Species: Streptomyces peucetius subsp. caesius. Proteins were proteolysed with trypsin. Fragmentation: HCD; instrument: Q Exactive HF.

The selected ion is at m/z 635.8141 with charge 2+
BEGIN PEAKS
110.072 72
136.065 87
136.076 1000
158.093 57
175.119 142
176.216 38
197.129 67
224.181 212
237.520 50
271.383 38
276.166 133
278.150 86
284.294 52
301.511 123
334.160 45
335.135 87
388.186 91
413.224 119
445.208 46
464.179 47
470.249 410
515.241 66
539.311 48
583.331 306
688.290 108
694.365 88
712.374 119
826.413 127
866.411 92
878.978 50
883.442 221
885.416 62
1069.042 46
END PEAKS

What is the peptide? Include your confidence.
1. (pyro)-QLYGNELGHTR, probability 99%

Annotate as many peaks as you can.
110.072 -> imm(H) | 136.076 -> imm(Y) | 158.093 -> y1-17 | 175.119 -> y1 | 197.129 -> a2 | 276.166 -> y2 | 335.135 -> int(YGN) | 388.186 -> b3 | 413.224 -> y3 | 445.208 -> b4 | 464.179 -> int(YGNE) | 470.249 -> y4 | 515.241 -> y9-17^2 | 583.331 -> y5 | 688.290 -> b6 | 694.365 -> y6-18 | 712.374 -> y6 | 826.413 -> y7 | 866.411 -> y8-17 | 883.442 -> y8

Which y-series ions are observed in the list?
y1, y2, y3, y4, y5, y6, y7 and y8.

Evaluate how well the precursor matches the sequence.
The mass error is +2.7 ppm, as the calculated m/z is 635.8124.